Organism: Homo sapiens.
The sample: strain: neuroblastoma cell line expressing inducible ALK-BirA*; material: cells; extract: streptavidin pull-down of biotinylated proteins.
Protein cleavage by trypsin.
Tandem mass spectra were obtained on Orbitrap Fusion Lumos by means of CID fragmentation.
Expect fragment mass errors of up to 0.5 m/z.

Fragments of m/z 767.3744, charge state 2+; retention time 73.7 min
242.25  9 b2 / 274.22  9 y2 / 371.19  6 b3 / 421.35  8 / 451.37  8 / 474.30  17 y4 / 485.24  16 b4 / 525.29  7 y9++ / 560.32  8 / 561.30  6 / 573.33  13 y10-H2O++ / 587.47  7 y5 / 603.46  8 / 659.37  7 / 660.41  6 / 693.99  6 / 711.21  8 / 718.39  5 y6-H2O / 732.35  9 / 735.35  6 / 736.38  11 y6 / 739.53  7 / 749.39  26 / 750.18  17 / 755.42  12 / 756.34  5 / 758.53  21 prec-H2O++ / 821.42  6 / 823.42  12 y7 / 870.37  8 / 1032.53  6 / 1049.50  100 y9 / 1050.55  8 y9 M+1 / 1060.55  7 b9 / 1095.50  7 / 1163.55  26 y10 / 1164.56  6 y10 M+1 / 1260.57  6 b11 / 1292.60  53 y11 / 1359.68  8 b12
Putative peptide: LQENPESC[+45.9877]LSIVR
Posterior probability: 99%
Modifications: methylthio (MMTS) blocking on C8
Precursor mass error: +1.0 ppm
Share of listed intensity explained: 67%
From protein: Transcription termination factor 1 (TTF1, Q15361)
Species: Homo sapiens